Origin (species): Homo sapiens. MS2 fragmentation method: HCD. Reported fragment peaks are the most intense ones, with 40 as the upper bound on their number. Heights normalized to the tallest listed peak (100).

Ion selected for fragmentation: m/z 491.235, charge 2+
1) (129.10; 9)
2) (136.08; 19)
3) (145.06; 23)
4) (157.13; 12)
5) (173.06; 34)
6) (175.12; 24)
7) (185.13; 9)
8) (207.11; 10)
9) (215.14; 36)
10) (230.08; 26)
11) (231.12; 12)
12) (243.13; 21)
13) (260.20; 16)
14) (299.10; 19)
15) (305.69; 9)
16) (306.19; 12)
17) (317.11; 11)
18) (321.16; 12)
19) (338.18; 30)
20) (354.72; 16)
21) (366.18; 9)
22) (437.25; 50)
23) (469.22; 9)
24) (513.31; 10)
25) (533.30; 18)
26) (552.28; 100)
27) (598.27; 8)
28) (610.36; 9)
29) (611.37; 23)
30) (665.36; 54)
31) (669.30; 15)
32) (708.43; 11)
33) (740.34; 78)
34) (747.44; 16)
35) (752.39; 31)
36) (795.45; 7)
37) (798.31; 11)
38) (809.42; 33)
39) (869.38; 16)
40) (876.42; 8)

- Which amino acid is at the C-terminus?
  Arginine, symbol R.

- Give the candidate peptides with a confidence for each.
  DGGSLDVYR (confident)

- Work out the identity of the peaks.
  175.12 (y1), 338.18 (y2), 437.25 (y3), 552.28 (y4), 665.36 (y5), 752.39 (y6), 809.42 (y7), 173.06 (b2), 230.08 (b3), 317.11 (b4), 321.16 (y2-NH3), 299.10 (b4-H2O), 145.06 (a2), 136.08 (imm Y)

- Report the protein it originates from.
  Dual specificity mitogen-activated protein kinase kinase 5 (MAP2K5, Q13163), residues 245 to 253.

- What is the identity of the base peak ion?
  m/z 552.28 corresponds to y4, i.e. the last 4 residues (DVYR), charge 1+.

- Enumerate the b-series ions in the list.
  b2, b3 and b4.

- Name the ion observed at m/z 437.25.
  The identity of the m/z 437.25 peak is y3: the last 3 residues (VYR), charge 1+.